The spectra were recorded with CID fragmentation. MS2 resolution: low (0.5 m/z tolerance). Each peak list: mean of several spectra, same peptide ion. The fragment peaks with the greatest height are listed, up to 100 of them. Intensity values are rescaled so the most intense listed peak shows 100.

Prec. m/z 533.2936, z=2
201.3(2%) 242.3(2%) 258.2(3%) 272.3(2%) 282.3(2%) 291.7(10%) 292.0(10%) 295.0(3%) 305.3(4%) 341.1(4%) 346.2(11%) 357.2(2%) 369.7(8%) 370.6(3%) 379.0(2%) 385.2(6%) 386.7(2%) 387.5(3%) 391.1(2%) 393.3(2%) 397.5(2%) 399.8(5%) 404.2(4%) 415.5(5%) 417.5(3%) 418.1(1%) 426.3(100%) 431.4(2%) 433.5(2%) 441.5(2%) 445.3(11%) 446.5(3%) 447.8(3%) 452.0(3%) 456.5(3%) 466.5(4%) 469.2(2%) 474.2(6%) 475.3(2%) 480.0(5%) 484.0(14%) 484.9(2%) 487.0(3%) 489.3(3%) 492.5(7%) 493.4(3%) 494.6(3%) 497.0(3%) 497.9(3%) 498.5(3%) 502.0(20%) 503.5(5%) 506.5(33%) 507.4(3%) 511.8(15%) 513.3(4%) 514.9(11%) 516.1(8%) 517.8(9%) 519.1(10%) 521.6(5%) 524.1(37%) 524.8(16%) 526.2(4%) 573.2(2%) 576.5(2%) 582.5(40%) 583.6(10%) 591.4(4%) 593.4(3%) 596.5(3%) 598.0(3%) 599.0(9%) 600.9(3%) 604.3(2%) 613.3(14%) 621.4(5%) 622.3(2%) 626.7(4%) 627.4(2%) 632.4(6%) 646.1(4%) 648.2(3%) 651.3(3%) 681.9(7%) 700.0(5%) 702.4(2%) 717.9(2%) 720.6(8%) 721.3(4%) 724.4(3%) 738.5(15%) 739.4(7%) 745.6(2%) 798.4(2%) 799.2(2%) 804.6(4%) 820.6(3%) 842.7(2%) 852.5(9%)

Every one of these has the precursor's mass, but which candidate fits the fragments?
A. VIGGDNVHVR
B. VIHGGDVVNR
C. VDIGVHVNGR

Option C, VDIGVHVNGR. b and y ions that find a matching peak: 4 for A, 3 for B and 13 for C.

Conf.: 0.99
Explained peaks: 426.3 y8^2; 582.5 y5; 524.1 precursor-H2O^2; 738.5 y7; 484.0 y9^2; 445.3 y4; 346.2 y3; 292.0 y5^2; 583.6 y5 M+1; 739.4 y7 M+1; 385.2 b4; 621.4 b6; 622.3 b6 M+1